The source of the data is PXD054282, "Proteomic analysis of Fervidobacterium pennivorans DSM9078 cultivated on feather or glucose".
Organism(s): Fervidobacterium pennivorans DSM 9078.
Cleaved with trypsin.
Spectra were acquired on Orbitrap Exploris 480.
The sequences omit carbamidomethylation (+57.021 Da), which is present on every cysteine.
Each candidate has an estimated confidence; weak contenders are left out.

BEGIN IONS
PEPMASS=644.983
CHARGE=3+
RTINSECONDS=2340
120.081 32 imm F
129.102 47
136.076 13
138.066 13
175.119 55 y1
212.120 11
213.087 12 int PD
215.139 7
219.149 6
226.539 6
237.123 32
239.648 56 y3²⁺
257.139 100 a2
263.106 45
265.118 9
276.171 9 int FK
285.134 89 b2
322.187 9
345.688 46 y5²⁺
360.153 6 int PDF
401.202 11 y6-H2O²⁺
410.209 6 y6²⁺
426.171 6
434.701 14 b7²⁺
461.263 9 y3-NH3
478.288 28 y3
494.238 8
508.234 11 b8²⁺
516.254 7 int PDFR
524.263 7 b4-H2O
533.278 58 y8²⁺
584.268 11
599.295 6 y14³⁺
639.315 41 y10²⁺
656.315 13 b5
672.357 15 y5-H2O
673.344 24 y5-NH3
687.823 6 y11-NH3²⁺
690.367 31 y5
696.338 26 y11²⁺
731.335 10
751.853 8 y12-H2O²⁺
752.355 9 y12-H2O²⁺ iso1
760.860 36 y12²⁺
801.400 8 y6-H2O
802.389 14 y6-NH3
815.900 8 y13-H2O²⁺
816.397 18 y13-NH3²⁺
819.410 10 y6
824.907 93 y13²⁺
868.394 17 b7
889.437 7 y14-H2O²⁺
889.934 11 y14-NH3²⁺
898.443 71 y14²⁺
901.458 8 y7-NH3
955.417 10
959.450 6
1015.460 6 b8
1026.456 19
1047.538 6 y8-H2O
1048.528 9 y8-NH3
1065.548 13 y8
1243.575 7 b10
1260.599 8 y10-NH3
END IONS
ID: HFKENPDFVEPDFRR
Confidence in the match: 99%
Mods: none | Cleavages seen: 11 of 14 | Source protein: Methionine--tRNA ligase (metG, H9UC66) | Protein positions: 177-191 | Precursor neutral mass: 1931.927 Da | Order not fixed by the main ion series: P6-D7, P11-D12, F13-R14